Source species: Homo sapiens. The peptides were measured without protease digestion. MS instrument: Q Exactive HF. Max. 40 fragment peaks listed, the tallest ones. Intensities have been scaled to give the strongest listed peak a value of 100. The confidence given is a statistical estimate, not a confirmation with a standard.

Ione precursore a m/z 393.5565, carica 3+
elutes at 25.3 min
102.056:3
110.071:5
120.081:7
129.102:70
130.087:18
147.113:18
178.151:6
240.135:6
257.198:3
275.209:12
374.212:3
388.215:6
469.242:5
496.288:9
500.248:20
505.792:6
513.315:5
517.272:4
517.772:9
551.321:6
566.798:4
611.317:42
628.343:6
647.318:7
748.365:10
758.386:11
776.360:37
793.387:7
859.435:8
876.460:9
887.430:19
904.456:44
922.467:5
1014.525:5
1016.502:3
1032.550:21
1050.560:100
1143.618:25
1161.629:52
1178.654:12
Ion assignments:
  102.056 E immonium
  120.081 F immonium
  129.102 y_1-H2O
  130.087 y_1-NH3
  147.113 y_1
  257.198 y_2-H2O
  275.209 y_2
  469.242 y_7 2+
  496.288 b_4-NH3
  500.248 int LRDD
  513.315 b_4
  517.272 y_8-NH3 2+
  551.321 y_4
  611.317 b_5-NH3
  628.343 b_5
  758.386 b_6-NH3
  876.460 a_7
  887.430 b_7-NH3
  904.456 b_7
  1032.550 b_8
  1050.560 y_8
  1178.654 prec
Ranked matches:
  KLRDDFEKK (0.99)
PTMs: none
Theoretical neutral mass: 1177.6455 Da
Mass error: +1.8 ppm
Explained intensity: 69%
Cleavages seen: 6 of 8
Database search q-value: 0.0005
Neutral mass: 1177.648 Da
Stretches of unproven order: R3-D4, F6-E7